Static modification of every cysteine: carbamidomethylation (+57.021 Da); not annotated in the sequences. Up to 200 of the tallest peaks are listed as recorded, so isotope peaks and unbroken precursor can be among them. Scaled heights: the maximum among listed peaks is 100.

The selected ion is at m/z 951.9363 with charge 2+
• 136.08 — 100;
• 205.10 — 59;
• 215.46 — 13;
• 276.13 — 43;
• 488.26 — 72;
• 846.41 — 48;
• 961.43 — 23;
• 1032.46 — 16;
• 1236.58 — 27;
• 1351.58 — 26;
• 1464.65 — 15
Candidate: FGAYLDGFADAATDAGGAGR
Chance of being right: 0.90
Modifications: none; Calculated mass: 1901.8544 Da; Precursor mass error: +1.9 ppm; Matched intensity: 97%; Cleavages seen: 9 of 19; Stretches of unproven order: F1-G2, G7-F8, A11-D14, A15-R20
Annotated peaks:
m/z 136.08: Y immonium
m/z 205.10: b2
m/z 276.13: b3
m/z 488.26: y6
m/z 846.41: y10
m/z 961.43: y11
m/z 1032.46: y12
m/z 1236.58: y14
m/z 1351.58: y15
m/z 1464.65: y16

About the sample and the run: Sampled organism(s): Microbacterium sp. LEw-1055. Proteins separated by SDS-PAGE, bands sliced and digested with trypsin; peptides analysed by nanoLC-MS/MS on a Q Exactive HF with a 180-min gradient. Proteolysis was carried out with trypsin. Instrument = Q Exactive HF.